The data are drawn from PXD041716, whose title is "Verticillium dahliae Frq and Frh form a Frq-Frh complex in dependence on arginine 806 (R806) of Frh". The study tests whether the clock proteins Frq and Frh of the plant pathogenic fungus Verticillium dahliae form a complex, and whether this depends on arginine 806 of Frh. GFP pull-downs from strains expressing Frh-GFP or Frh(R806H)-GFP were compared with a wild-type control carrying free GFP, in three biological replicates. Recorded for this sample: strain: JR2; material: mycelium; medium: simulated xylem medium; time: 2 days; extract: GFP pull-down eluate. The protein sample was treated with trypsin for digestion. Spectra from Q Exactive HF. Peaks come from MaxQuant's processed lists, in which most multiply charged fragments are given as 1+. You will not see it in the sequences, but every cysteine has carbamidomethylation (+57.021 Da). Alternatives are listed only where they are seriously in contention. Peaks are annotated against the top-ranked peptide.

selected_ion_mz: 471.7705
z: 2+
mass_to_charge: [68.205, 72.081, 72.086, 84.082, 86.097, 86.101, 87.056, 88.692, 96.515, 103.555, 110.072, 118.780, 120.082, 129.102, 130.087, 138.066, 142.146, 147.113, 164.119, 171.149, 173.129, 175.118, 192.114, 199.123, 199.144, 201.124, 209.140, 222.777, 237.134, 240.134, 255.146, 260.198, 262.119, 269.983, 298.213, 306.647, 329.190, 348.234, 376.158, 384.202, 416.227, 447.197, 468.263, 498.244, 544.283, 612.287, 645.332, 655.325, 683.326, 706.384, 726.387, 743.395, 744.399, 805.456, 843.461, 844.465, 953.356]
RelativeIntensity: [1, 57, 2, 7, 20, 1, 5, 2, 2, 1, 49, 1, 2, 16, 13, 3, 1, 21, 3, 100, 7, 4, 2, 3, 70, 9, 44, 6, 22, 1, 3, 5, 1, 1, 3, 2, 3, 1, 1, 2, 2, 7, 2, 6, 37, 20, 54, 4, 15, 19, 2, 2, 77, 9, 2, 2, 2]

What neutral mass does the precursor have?
It is 941.526 Da, since (m/z − 1.00728) × 2 gives that value.

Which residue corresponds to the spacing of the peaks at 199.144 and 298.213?
gap=99.069; residue=valine (V); residue mass=99.068

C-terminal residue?
Arginine (R).

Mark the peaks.
171.149 [a2] | 744.399 [y8] | 199.144 [b2] | 72.081 [V immonium] | 645.332 [y7] | 544.283 [y6] | 201.124 [int VT] | 173.129 [int VT-CO] | 175.118 [y1] | 298.213 [b3] | 255.146 [y2-NH3] | 329.190 [y3] | 416.227 [y4] | 726.387 [y8-H2O] | 843.461 [y9]

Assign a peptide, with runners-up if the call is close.
1. VVVTGASGPR (confidence 0.99)